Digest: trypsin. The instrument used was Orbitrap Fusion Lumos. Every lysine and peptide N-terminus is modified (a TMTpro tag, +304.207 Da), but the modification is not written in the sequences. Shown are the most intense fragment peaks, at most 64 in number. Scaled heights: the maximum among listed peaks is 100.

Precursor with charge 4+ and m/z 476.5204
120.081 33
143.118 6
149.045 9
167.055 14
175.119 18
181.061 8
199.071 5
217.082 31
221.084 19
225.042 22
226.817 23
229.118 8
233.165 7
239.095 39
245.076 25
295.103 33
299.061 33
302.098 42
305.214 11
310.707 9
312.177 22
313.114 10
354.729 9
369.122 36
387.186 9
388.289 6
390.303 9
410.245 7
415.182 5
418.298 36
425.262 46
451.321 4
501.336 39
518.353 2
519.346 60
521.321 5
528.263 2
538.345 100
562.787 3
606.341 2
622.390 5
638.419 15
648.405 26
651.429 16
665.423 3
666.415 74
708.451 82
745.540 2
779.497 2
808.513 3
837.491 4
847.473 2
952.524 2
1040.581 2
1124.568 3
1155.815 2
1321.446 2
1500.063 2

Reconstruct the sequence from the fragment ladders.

The uncharged mass of the precursor at m/z 476.5204 (4+) is 1902.052 Da.

From the C-terminus, the y series, with water plus one proton (19.018) as its origin:
y1 175.119: +156.101 = R
y2 312.177: +137.058 = H
y3 425.262: +113.085 = L/I
y4 538.345: +113.083 = L/I
y5 651.429: +113.084 = L/I
y6 708.451: +57.022 = G
y7 837.491: +129.040 = E
y8 952.524: +115.033 = D
y10 1124.568: +172.044 = a gap consistent with D + G
From the final y ion to the whole peptide (MH+): 778.49 = a stretch of undetermined residues

b series, N-terminal residue first, counted from a proton (1.007):
b1 418.298: +417.291 = L/I with the terminal +304.21
b2 519.346: +101.048 = T
b3 666.415: +147.069 = F
b4 779.497: +113.082 = L/I

Together the steps give LTFL[172.044 Da]DEGLLLHR, with each open stretch written as its mass. Read L as L or I.

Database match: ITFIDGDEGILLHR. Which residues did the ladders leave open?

Gap 172.044 -> DG (172.048)
Total: 1902.054 Da calculated, 1902.052 Da from the precursor.

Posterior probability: 99%
Ion assignments:
120.081	F immonium
175.119	y1
217.082	internal-DE-CO
229.118	internal-ID
245.076	internal-DE
302.098	internal-GDE
305.214	cleaved tag
312.177	y2
354.729	y6^2
390.303	a1
410.245	y7-H2O^2
415.182	internal-DEGI
418.298	b1
425.262	y3
501.336	b2-H2O
519.346	b2
521.321	y4-NH3
538.345	y4
562.787	y10^2
638.419	a3
648.405	b3-H2O
651.429	y5
666.415	b3
708.451	y6
779.497	b4
837.491	y7
952.524	y8
1124.568	y10